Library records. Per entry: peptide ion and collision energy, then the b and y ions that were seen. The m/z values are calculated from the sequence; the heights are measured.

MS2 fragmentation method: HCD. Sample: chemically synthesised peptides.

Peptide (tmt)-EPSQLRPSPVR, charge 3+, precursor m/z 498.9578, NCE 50
• 175.119  100 y1
• 359.213  98 b1
• 555.325  50 y5
• 543.298  25 b3
• 371.240  19 y3
• 671.356  19 b4
• 456.266  14 b2
• 458.272  13 y4
• 470.774  13 b6++
• 562.817  6 b8++
• 568.830  5 y10++
• 784.440  5 b5
• 519.301  4 b7++
• 520.304  4 y9++
• 274.187  3 y2
• 1136.653  2 y10
• 278.166  1 y5++
• 412.759  1 y7++

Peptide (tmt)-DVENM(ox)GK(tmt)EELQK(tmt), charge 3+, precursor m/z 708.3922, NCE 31
• 345.197  100 b1
• 376.276  100 y1
• 617.418  100 y3
• 689.358  100 b8++
• 573.308  50 b3
• 645.395  50 y7++
• 746.461  50 y4
• 753.879  50 b9++
• 775.934  50 y9++
• 810.421  50 b10++
• 874.451  50 b11++
• 889.990  50 y11++

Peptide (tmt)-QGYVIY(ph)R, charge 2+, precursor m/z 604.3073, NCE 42
• 578.314  100 b3
• 175.119  97 y1
• 677.382  77 b4
• 358.229  35 b1
• 850.386  34 y6
• 415.250  33 b2
• 790.466  21 b5
• 418.149  17 y2
• 531.233  14 y3
• 630.301  10 y4
• 793.364  8 y5

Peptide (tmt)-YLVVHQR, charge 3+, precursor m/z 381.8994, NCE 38
• 506.318  100 b2
• 393.234  99 b1
• 175.119  59 y1
• 440.236  50 y3
• 220.622  33 y3++
• 303.178  31 y2
• 605.386  27 b3
• 539.305  25 y4
• 638.373  6 y5
• 270.156  3 y4++
• 751.457  3 y6

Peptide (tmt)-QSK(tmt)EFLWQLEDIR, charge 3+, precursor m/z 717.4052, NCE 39
• 288.203  100 y2
• 175.119  19 y1
• 596.361  17 b6++
• 539.818  15 b5++
• 466.284  13 b4++
• 753.429  10 b8++
• 689.400  9 b7++
• 932.006  9 b11++
• 358.229  6 b1
• 403.230  3 y3
• 959.495  3 y7
• 401.763  2 b3++
• 445.261  2 b2
• 645.357  2 y5
• 773.415  2 y6
• 809.971  2 b9++
• 532.273  1 y4
• 874.493  1 b10++
• 896.993  1 y12++
• 931.561  1 b4
• 988.548  1 b12++
• 1072.579  1 y8
• 1078.630  1 b5
• 1191.714  1 b6

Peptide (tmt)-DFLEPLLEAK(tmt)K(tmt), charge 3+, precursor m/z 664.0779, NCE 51
• 345.197  100 b1
• 492.266  32 b2
• 376.276  28 y1
• 734.392  23 b4
• 605.350  16 b3
• 733.534  4 y2
• 804.571  4 y3
• 831.445  3 b5
• 933.613  3 y4
• 944.529  3 b6
• 402.789  2 y3++
• 628.921  2 y7++
• 1046.697  2 y5
• 1256.834  2 y7
• 580.394  1 y6++
• 1057.613  1 b7

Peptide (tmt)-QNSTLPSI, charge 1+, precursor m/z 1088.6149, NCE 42
• 559.304  100 b3
• 358.229  90 b1
• 472.272  74 b2
• 660.351  58 b4
• 316.187  11 y3
• 219.134  7 y2
• 773.435  5 b5
• 530.318  2 y5

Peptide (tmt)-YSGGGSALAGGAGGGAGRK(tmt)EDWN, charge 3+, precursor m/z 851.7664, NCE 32
• 393.234  100 b1
• 809.399  89 b7
• 922.483  56 b8
• 1081.033  56 y22++
• 480.266  44 b2
• 780.889  33 y14++
• 816.408  33 y15++
• 651.330  22 b5
• 688.349  22 y11++
• 738.362  22 b6
• 817.416  22 b18++
• 993.520  22 b9
• 1037.517  22 y21++
• 537.287  11 b3
• 594.308  11 b4
• 723.868  11 y12++
• 752.379  11 y13++
• 872.950  11 y16++
• 908.469  11 y17++

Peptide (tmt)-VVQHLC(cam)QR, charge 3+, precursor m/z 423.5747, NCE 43
• 329.239  100 b1
• 428.307  66 b2
• 556.366  47 b3
• 175.119  38 y1
• 463.208  35 y3
• 576.292  34 y4
• 303.178  9 y2
• 713.351  6 y5
• 347.216  3 b4++
• 357.179  3 y5++
• 693.424  2 b4
• 841.410  2 y6

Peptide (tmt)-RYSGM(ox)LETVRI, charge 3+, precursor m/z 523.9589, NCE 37
• 617.362  100 y5
• 488.319  79 y4
• 592.303  43 b8++
• 730.446  43 y6
• 541.779  29 b7++
• 387.271  21 y3
• 592.803  21 y10++
• 132.102  14 y1
• 193.639  14 b1++
• 288.203  14 y2
• 347.198  14 b4++
• 420.715  14 b5++
• 477.257  14 b6++
• 641.837  7 b9++

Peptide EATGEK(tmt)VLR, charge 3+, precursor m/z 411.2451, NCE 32
• 465.800  100 y6++
• 516.324  64 y7++
• 372.768  40 y4++
• 175.119  34 y1
• 437.290  31 y5++
• 288.203  22 y2
• 387.271  17 y3
• 551.843  10 y8++
• 201.087  3 b2
• 529.308  2 b8++

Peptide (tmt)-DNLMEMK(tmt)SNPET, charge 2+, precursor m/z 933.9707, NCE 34
• 761.394  100 b9++
• 345.197  63 b1
• 459.240  44 b2
• 874.442  39 b11++
• 572.324  38 b3
• 832.407  38 b5
• 660.856  31 b7++
• 704.372  28 b8++
• 703.365  27 b4
• 346.161  22 y3
• 963.448  15 b6
• 809.920  10 b10++
• 904.494  10 y6
• 1035.534  10 y7
• 1164.577  9 y8
• 1295.617  7 y9
• 1522.744  7 y11
• 1521.781  5 b9
• 1320.706  4 b7
• 1408.701  3 y10
• 249.108  2 y2
• 1407.738  2 b8